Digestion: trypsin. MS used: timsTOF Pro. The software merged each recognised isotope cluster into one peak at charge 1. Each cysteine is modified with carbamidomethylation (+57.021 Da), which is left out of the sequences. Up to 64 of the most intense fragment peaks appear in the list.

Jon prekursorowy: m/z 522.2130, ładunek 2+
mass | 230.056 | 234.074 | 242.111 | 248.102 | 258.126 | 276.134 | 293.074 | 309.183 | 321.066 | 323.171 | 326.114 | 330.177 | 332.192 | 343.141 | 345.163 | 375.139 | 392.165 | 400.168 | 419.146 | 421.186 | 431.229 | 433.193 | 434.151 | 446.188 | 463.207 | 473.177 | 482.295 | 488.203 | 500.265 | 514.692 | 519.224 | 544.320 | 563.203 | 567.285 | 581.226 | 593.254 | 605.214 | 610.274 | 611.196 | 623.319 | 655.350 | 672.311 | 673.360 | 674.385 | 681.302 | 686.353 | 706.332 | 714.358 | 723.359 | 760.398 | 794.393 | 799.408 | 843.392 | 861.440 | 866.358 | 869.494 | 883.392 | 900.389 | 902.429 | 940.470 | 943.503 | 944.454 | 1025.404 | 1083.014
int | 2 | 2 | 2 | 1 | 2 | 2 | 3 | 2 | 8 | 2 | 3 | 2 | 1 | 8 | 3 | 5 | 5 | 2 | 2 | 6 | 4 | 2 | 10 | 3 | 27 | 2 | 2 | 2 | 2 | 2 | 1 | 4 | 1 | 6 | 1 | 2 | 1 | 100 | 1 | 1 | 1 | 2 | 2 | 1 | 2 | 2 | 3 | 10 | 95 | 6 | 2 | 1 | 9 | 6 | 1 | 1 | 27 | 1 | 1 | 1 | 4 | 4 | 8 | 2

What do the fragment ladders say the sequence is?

The precursor, m/z 522.2130 with charge state 2+, has neutral mass 1042.411 Da.

From a start of water plus a proton (19.018), the y ions read from the C-terminal end:
y ion 392.165: +373.147 = a gap that this step does not resolve
y ion 463.207: +71.042 = A
y ion 610.274: +147.067 = F
y ion 723.359: +113.085 = L/I
y ion 883.392: +160.033 = C(+57.02)
Step from the final y ion to the whole peptide (MH+): 160.03 = C(+57.02)

Reading from the N-terminal end, the b series starts at a proton (1.007):
b2 321.066: +320.059 = a gap consistent with C(+57.02) + C(+57.02)
b3 434.151: +113.085 = L/I
b4 581.226: +147.075 = F

Partial sequence: CCLFA[gap 373.147]. I and L are not distinguished.

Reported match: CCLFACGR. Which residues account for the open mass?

373.147: C[Carbamidomethyl]GR, 373.153 by calculation
Peptide mass: 1042.415 Da (calculated).

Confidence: confident
Annotated peaks: 610.274 y5; 723.359 y6; 463.207 y4; 883.392 y7; 434.151 b3; 321.066 b2; 421.186 internal CLF; 375.139 y3-17; 392.165 y3; 706.332 y6-17; 293.074 a2; 446.188 y4-17; 593.254 y5-17; 581.226 b4; 563.203 b4-18; 866.358 y7-17